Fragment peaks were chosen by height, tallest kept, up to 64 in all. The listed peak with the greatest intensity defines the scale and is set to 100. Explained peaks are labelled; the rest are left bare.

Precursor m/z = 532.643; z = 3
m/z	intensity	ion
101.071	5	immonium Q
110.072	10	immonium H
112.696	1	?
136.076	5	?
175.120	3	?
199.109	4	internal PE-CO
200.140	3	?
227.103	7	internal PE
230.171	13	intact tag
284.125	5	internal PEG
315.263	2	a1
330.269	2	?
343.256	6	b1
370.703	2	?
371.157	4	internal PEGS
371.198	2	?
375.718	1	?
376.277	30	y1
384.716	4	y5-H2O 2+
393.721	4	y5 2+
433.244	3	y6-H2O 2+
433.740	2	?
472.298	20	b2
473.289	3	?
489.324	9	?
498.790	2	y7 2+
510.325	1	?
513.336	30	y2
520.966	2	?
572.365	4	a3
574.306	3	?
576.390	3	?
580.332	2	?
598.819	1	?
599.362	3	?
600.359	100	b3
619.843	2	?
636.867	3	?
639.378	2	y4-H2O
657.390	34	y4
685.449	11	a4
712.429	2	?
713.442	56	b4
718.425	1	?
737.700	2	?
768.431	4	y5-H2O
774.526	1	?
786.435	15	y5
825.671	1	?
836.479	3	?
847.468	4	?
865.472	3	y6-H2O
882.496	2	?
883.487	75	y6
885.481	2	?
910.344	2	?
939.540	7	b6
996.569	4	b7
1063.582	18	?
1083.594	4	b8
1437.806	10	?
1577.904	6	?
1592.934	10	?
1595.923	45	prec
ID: [+229.1629]-LEQIPEGSHK[+229.1629] (99%)
Calculated mass: 1594.9085 Da | Bonds covered: 9 of 9 | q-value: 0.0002 | Observed mass: 1594.907 Da | Residues whose order the peaks leave open: none

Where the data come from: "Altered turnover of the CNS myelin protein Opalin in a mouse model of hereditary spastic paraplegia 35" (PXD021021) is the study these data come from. Taxon: Mus musculus. Sample conditions: material: brain myelin; mixed conditions: wild type and FA2H knockout at 6, 13 and 17 months. Digestion was done with trypsin. Analysis was carried out on LTQ Orbitrap Velos. Charge deconvolution was applied to those fragments whose charge was readable.